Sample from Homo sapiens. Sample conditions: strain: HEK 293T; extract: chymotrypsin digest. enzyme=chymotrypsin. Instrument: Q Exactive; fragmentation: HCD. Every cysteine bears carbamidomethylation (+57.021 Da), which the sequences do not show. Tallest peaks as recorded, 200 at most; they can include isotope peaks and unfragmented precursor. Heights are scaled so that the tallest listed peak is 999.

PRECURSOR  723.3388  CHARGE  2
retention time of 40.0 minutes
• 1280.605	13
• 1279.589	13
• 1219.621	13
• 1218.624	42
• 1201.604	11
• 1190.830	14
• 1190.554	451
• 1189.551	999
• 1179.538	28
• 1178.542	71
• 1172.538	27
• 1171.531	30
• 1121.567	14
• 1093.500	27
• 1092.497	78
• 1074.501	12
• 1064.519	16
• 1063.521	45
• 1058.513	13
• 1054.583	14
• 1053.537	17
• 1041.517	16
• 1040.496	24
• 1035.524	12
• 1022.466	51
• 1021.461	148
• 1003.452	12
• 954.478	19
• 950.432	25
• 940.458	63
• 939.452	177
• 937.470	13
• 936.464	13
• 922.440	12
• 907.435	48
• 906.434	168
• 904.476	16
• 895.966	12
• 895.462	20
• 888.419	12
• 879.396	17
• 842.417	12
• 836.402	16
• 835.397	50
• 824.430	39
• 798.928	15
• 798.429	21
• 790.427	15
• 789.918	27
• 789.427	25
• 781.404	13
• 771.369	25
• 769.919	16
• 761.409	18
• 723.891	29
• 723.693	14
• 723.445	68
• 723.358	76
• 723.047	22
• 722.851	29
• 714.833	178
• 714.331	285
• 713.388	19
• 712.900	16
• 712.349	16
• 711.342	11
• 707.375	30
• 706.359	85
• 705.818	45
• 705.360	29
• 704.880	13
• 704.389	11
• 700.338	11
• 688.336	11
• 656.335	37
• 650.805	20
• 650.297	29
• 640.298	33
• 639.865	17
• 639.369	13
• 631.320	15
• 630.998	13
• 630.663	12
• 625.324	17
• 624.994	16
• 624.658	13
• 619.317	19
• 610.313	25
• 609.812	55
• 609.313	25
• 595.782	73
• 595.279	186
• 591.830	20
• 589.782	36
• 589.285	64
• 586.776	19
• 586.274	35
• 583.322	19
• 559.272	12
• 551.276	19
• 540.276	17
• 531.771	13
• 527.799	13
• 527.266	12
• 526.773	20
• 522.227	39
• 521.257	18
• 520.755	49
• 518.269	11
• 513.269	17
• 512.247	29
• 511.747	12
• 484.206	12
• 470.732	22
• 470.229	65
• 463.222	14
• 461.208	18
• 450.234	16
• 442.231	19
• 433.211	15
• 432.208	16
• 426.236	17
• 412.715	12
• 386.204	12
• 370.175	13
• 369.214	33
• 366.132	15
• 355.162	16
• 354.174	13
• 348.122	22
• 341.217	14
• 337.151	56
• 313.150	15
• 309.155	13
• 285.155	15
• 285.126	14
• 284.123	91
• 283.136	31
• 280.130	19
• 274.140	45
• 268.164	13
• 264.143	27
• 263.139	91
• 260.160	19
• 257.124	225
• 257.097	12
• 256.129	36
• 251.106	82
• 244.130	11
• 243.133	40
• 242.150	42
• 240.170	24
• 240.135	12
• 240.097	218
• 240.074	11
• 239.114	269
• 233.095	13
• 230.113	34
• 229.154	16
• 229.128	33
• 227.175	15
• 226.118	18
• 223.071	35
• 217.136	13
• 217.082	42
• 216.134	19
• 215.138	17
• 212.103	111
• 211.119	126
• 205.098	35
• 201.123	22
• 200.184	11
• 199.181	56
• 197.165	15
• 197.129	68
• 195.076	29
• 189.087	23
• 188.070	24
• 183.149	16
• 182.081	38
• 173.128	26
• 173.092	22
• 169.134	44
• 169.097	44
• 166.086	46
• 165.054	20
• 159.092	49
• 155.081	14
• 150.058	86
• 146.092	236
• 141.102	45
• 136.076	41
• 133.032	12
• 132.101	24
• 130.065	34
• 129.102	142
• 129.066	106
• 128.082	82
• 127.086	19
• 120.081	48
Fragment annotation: 1189.551 y11, 1190.554 y11+i, 714.331 precursor-H2O²⁺, 239.114 b2-H2O, 257.124 b2, 240.097 b2-NH3, 595.279 y11²⁺, 714.833 precursor-H2O²⁺+i, 906.434 y8, 1021.461 y9, 284.123 int PAD, 150.058 y1, 706.359 y6, 251.106 y2, 1092.497 y10, 595.782 y11²⁺+i, 1178.542 b11-NH3, 589.285 b11-H2O²⁺, 337.151 b3-NH3, 1022.466 y9+i, 835.397 y7, 907.435 y8+i, 141.102 int PA-CO, 1063.521 b10-NH3, 169.097 int PA, 217.082 int DT, 522.227 b5-H2O, 589.782 b11-H2O²⁺+i, 586.274 y11-H2O²⁺, 640.298 b12-NH3²⁺, 229.128 a2, 1171.531 y11-H2O, 650.297 y12-H2O²⁺, 1179.538 b11-NH3+i, 1093.500 y10+i, 1172.538 y11-H2O+i, 950.432 b9-NH3, 189.087 int DT-CO, 348.122 y3-H2O, 586.776 y11-H2O²⁺+i, 461.208 y4-H2O, 226.118 int QP, 879.396 b8-NH3, 1064.519 b10-NH3+i, 836.402 y7+i, 355.162 int PADA, 366.132 y3, 285.126 int PAD+i, 1279.589 b12-NH3, 354.174 b3, 531.771 b10-H2O²⁺, 233.095 y2-H2O, 484.206 int PADAE, 1003.452 y9-H2O, 888.419 y8-H2O
Peptide: QQPADAERALDTM
Confidence: confident
Elemental formula: C58H96N18O23S | Monoisotopic mass: 1444.6616 Da | Intensity explained: 53% | Peptide ends: one end was not made by the enzyme